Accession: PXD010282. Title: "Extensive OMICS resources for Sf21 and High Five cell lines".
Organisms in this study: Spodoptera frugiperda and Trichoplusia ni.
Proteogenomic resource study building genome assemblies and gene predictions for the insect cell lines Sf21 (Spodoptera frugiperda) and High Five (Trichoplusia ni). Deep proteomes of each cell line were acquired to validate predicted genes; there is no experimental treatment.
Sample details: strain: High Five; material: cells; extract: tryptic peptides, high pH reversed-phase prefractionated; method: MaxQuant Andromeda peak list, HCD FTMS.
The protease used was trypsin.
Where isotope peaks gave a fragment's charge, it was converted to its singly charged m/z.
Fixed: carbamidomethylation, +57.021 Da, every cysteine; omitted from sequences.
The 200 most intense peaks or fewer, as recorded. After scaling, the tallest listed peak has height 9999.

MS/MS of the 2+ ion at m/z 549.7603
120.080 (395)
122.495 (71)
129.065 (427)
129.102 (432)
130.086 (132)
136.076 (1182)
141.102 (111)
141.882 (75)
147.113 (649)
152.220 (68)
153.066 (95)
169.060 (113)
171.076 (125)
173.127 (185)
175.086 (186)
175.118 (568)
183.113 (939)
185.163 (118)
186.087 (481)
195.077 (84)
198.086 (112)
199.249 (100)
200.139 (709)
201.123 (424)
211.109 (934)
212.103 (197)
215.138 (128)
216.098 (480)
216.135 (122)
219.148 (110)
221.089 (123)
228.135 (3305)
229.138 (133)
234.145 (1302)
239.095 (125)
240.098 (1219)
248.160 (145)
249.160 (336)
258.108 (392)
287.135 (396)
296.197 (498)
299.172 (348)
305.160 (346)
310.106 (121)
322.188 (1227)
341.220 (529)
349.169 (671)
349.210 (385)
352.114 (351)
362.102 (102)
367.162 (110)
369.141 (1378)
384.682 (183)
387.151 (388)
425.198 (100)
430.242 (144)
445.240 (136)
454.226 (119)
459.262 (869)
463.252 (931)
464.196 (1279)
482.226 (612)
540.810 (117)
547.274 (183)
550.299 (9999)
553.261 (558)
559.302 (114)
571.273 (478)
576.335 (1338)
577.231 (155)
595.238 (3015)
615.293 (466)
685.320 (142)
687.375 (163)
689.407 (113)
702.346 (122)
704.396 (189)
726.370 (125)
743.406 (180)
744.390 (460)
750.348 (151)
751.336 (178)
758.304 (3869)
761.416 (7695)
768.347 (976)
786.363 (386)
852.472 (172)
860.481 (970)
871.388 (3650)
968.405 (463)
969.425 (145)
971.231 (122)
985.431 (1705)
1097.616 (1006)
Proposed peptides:
1) LNLYMDDSK (99%)
Modified residues: none; Precursor mass error: -0.2 ppm; Bond coverage: 8 of 8; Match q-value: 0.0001; Protein's organism: Trichoplusia ni; Observed mass: 1097.506 Da; Residues the ladder does not order: none
Marked peaks: 758.304 = y6; 871.388 = y7; 228.135 = b2; 595.238 = y5; 985.431 = y8; 234.145 = y2; 464.196 = y4; 136.076 = immonium Y; 211.109 = b2-NH3; 200.139 = a2; 349.169 = y3; 147.113 = y1; 341.220 = b3; 968.405 = y8-NH3; 129.102 = y1-H2O; 577.231 = y5-H2O; 750.348 = b6; 229.138 = b2 13C; 130.086 = y1-NH3; 216.135 = y2-H2O; 362.102 = int. MDD